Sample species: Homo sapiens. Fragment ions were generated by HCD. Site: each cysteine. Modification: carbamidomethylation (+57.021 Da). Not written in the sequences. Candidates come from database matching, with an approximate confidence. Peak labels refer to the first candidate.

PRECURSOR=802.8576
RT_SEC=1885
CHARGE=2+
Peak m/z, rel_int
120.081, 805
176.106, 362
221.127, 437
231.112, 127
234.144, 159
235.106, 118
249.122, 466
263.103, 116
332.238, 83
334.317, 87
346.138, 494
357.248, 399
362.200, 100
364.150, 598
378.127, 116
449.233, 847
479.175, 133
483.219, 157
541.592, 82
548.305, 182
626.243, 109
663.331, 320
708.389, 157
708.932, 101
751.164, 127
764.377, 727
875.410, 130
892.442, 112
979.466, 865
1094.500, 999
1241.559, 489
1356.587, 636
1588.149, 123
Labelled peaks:
y2 +SK: 234.14
y3 +Q: 362.20
y4 +S: 449.23
y5 +V: 548.31
y6 +N[+0.9840]: 663.33
y7 +T: 764.38
y8 +Q: 892.44
y9 +S: 979.47
y10 +D: 1094.50
y11 +F: 1241.56
y12 +D: 1356.59
b2 +FT: 249.12
b3 +D: 364.15
b5 +FD: 626.24
y8-NH3: 875.41
b2-H2O: 231.11
b3-H2O: 346.14
a2: 221.13
DF-CO internal: 235.11
DF internal: 263.10
DFD internal: 378.13
TDFD internal: 479.18
immonium F: 120.08
Top candidate: FTDFDSQTN[+0.9840]VSQSK [confident, 99%]
Elemental formula: C68H101N17O28
Share of listed intensity explained: 84%
Observed mass: 1603.701 Da
Residues the ladder does not order: F1-T2, S13-K14